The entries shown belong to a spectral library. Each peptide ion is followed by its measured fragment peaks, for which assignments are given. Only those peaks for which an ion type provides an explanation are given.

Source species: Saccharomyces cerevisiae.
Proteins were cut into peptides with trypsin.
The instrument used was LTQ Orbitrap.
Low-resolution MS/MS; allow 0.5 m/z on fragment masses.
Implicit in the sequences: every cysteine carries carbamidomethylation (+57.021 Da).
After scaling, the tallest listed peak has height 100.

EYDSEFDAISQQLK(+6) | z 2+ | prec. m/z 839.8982
394.37 : 7 y3;
522.41 : 9 y4;
606.12 : 5 b5-H2O;
609.39 : 100 y5;
624.30 : 7 b5;
722.54 : 25 y6;
771.34 : 10 b6;
793.64 : 25 y7;
908.58 : 22 y8;
957.42 : 11 b8;
1038.52 : 6 y9-NH3;
1055.61 : 37 y9;
1139.38 : 14 b10-H2O;
1184.57 : 7 y10;
1271.66 : 6 y11;
1413.50 : 6 b12;
1531.80 : 9 y13-H2O;
1532.71 : 16 y13-NH3
Posterior probability: 99%

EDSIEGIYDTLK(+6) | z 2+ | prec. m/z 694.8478
314.22 : 4 b3-H2O;
367.38 : 3 y3;
399.34 : 10 y7-H2O²⁺;
427.09 : 26 b4-H2O;
445.14 : 3 b4;
482.17 : 23 y4;
556.24 : 20 b5-H2O;
563.77 : 3 y10-H2O²⁺;
572.94 : 2 y10²⁺;
574.30 : 10 b5;
613.10 : 15 b6-H2O;
645.36 : 100 y5;
685.84 : 10 prec-H2O²⁺;
726.26 : 41 b7-H2O;
744.31 : 12 b7;
758.51 : 10 y6;
815.46 : 93 y7;
889.32 : 9 b8-H2O;
907.39 : 5 b8;
926.55 : 5 y8-H2O;
944.59 : 53 y8;
1022.36 : 3 b9;
1057.62 : 6 y9;
1105.48 : 2 b10-H2O;
1144.49 : 10 y10
Posterior probability: 99%